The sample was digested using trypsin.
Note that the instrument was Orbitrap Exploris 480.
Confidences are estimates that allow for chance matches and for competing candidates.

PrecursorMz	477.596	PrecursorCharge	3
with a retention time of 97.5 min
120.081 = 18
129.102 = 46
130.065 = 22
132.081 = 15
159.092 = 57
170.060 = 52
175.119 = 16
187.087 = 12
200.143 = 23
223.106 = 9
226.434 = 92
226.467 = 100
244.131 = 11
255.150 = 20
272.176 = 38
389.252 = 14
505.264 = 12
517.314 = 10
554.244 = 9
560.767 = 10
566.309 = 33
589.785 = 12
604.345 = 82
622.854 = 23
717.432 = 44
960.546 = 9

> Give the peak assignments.
175.119 y1+, 389.252 y3+, 517.314 y4+, 604.345 y5+, 717.432 y6+, 960.546 y8+, 566.309 y10++, 622.854 y11++, 272.176 a2+, 244.131 internal DK, 159.092 immonium W

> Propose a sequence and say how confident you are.
WLGNDKISQLTR
Estimated confidence: 0.99
Close rivals: none

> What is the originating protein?
Fibrinogen beta chain (FGB, P02675), residues 323 to 334.

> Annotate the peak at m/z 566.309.
That's y10++ at m/z 566.309, in other words the last 10 residues (GNDKISQLTR), charge 2+.

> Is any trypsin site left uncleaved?
Total missed: 1 (after K6).